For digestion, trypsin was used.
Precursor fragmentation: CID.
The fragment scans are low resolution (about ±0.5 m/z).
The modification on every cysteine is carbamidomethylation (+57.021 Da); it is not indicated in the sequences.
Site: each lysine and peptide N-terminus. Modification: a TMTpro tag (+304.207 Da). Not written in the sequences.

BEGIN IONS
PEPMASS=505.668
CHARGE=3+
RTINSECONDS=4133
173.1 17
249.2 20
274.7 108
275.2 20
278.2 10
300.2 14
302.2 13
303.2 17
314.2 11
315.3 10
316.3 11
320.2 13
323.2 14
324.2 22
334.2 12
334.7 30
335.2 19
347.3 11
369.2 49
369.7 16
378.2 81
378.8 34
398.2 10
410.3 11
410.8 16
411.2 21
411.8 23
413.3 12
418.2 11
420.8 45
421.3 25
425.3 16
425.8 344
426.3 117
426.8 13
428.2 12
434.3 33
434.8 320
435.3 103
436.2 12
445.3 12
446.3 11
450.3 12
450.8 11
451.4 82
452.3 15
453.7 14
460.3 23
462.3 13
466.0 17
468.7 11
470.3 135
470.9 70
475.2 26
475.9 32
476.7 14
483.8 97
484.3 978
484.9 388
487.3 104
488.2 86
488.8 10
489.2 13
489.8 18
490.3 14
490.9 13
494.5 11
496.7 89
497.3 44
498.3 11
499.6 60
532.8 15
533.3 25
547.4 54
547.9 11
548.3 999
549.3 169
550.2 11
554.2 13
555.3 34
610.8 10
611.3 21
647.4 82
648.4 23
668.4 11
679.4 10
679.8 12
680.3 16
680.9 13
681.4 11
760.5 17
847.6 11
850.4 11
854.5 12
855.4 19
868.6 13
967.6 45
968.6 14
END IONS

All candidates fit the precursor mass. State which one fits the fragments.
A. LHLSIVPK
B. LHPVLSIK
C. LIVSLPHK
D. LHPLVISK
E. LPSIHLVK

Select A (LHLSIVPK). The counts of b and y ions that match are 18 for A, 7 for B, 4 for C, 7 for D and 8 for E.

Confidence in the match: very high
Ions assigned:
274.7: y2 2+
324.2: y3 2+
334.7: b3 2+
369.2: b4-H2O 2+
378.2: b4 2+
425.8: b5-H2O 2+
434.3: y1-NH3
434.8: b5 2+
451.4: y1
452.3: y1 13C
484.3: b6 2+
548.3: y2
555.3: b2
647.4: y3
648.4: y3 13C
967.6: b6
968.6: b6 13C